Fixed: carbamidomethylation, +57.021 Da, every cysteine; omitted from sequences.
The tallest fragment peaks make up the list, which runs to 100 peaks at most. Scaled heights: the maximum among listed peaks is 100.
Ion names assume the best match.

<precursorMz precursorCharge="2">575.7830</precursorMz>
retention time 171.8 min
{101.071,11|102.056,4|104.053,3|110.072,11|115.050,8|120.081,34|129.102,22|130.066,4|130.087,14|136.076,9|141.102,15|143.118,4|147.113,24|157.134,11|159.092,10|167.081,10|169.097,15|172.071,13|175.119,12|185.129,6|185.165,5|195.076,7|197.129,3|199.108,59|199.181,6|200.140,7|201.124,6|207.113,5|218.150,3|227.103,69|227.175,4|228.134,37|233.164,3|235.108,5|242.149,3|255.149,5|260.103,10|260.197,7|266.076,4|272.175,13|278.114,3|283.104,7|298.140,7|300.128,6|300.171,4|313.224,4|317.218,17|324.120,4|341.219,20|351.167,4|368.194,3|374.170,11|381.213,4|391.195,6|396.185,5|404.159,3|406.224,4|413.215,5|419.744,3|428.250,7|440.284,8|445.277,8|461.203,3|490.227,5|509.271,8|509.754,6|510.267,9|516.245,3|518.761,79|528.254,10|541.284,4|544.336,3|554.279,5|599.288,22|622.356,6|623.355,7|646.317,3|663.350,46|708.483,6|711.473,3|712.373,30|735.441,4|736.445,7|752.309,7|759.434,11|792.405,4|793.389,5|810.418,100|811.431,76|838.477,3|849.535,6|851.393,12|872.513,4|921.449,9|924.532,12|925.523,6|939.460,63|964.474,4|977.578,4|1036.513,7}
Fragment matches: imm Q (101.071); imm E (102.056); imm M (104.053); b(1) (115.050); imm F (120.081); y(1)-H2O (129.102); y(1)-NH3 (130.087); y(1) (147.113); y(2) (260.197); y(3) (317.218); PEF internal (374.170); SMQG internal (404.159); y(4)-NH3 (428.250); y(4) (445.277); PEFS internal (461.203); y(9)-H2O++ (509.754); y(9)++ (518.761); y(6)-NH3 (646.317); y(6) (663.350); y(7)-H2O (792.405); y(7)-NH3 (793.389); y(7) (810.418); y(8)-H2O (921.449); y(8) (939.460); y(9) (1036.513)
What it could be: {"(carb)-APEFSMQGLK": 0.99}
Modified residues: carbamylation on the N-terminus
Calculated mass: 1149.5488 Da
Precursor error: +2.3 ppm
Explained intensity: 40%
Bond coverage: 8 of 9
Source protein: Epithelial cell adhesion molecule (EPCAM, P16422)
Measured neutral mass: 1149.551 Da

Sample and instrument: The sample is from Homo sapiens. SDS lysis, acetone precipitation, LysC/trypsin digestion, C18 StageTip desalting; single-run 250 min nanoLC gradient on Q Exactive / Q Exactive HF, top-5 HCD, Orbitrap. Sample details: material: cell line; strain: SNU119. Protease used: trypsin. For these spectra the fragmentation method was HCD.